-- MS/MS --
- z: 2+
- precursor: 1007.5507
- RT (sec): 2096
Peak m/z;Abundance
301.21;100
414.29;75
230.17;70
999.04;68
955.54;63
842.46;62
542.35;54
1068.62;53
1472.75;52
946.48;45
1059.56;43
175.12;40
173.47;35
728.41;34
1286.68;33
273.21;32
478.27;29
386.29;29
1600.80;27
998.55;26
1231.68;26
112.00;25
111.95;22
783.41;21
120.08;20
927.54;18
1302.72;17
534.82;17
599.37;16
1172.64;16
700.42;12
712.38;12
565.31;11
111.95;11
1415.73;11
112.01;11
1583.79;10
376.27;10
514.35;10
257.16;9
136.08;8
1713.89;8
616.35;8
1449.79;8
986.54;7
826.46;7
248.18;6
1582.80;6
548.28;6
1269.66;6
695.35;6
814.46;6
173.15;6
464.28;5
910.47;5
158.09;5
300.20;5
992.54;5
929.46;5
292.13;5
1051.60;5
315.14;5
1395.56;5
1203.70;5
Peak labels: 175.12 y1+, 478.27 y4+, 565.31 y5+, 712.38 y6+, 783.41 y7+, 946.48 y8+, 1059.56 y9+, 1172.64 y10+, 1286.68 y11+, 1415.73 y12+, 1472.75 y13+, 1600.80 y14+, 1713.89 y15+, 301.21 b1+, 414.29 b2+, 542.35 b3+, 599.37 b4+, 728.41 b5+, 842.46 b6+, 955.54 b7+, 1068.62 b8+, 1231.68 b9+, 1302.72 b10+, 1449.79 b11+, 158.09 y1-NH3+, 257.16 y2-NH3+, 548.28 y5-NH3+, 695.35 y6-NH3+, 929.46 y8-NH3+, 1269.66 y11-NH3+, 1582.80 y14-H2O+, 1583.79 y14-NH3+, 1051.60 b8-NH3+, 273.21 a1+, 386.29 a2+, 514.35 a3+, 700.42 a5+, 814.46 a6+, 927.54 a7+, 1203.70 a9+, 998.55 precursor-H2O++, 999.04 precursor-NH3++, 292.13 internal FSG, 120.08 Imm-F, 136.08 Imm-Y, 230.17 tag ion
Best candidate: [TMT6plex]-AIQGENIIYAFSGFVR
Match confidence: 99%
Other possibilities: none found
Elemental formula: C91[13C]4H145N22[15N]O25
Share of listed intensity explained: 86%
Backbone bonds with an ion: 13 of 15
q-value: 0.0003
Taxon: Chaetomium thermophilum

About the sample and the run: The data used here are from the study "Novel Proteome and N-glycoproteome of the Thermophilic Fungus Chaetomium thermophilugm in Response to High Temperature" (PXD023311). This sample is of Thermochaetoides thermophila origin. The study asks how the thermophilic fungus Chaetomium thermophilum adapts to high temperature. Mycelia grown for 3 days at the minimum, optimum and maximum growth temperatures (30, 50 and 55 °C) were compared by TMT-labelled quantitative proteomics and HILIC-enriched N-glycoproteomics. Experimental condition: strain: CGMCC 3.17990; material: mycelium; medium: CCM medium; time: 3 days growth; temperature: 30, 50 and 55 °C mixed in one TMT set; fraction: 11. Protease for the digest: trypsin. Mass spectrometer Q Exactive Plus, fragmentation HCD.